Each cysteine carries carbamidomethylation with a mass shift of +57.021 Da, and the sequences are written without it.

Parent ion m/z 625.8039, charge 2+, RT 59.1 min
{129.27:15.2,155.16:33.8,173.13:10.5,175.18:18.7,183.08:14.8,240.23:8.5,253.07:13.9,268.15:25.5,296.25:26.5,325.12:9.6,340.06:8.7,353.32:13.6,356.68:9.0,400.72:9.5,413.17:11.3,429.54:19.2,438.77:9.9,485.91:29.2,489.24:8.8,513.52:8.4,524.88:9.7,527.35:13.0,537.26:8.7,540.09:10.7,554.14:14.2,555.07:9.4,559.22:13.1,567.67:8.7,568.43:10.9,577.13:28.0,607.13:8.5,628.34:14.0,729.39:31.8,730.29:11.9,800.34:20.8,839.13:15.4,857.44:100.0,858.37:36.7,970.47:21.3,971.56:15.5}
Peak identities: 175.18 -> y1 +R, 413.17 -> y3 +TH, 628.34 -> y5 +SQ, 729.39 -> y6 +T, 800.34 -> y7 +A, 400.72 -> y7++, 857.44 -> y8 +G, 970.47 -> y9 +I, 485.91 -> y9++, 183.08 -> b2-H3PO4, 296.25 -> b3-H3PO4, 353.32 -> b4-H3PO4, 253.07 -> a2, 730.29 -> y6 13C, 858.37 -> y8 13C, 971.56 -> y9 13C
Rank 1: S[Phospho]IIGATSQTHR [secure]
PTMs: phosphorylation on S1
Calculated mass: 1249.5816 Da
Intensity explained: 55%
Backbone bonds with an ion: 7 of 10
Source protein: Mitosis inhibitor protein kinase SWE1 (SWE1, P32944)
Location: 379-389
Organism: Saccharomyces cerevisiae
Observed mass: 1249.593 Da

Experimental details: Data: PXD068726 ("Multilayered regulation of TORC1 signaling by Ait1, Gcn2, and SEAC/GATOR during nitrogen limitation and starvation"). The material is from Saccharomyces cerevisiae. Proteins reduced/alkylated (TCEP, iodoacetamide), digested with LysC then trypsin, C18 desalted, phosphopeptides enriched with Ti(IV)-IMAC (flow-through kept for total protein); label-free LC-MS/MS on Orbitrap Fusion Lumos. The peptides come from proteins digested with trypsin. Data acquired on Orbitrap Fusion Lumos. Fragment m/z values are accurate only to about 0.5.